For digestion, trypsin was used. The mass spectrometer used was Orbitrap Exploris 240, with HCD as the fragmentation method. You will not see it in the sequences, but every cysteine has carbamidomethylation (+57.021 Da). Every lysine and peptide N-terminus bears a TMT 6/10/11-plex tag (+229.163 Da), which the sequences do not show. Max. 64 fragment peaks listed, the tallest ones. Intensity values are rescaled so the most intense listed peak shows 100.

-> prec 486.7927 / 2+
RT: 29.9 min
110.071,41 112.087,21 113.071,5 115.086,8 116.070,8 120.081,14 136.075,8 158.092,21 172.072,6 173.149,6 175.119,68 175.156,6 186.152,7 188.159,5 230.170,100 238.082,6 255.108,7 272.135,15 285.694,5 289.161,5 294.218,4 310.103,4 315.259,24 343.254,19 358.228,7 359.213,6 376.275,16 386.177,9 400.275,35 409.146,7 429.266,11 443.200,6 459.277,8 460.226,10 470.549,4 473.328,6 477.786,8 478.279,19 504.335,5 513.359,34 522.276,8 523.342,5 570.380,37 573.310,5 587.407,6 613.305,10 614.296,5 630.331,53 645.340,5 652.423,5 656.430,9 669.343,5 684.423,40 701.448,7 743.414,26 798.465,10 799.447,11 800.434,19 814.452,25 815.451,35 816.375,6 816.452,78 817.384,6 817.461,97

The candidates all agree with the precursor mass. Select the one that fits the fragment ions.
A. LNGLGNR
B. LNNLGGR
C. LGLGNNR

Candidate C, LGLGNNR. Number of matched b and y ions: 6 for A, 6 for B and 11 for C.

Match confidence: confident, 99%
Labelled peaks:
112.087 imm R-NH3
158.092 y1-NH3
175.119 y1
230.170 tag ion
272.135 y2-NH3
289.161 y2
315.259 a1
343.254 b1
386.177 y3-NH3
400.275 b2
443.200 y4-NH3
460.226 y4
477.786 precursor-H2O++
478.279 precursor-NH3++
513.359 b3
570.380 b4
573.310 y5
613.305 y6-NH3
630.331 y6
656.430 a5
684.423 b5
798.465 b6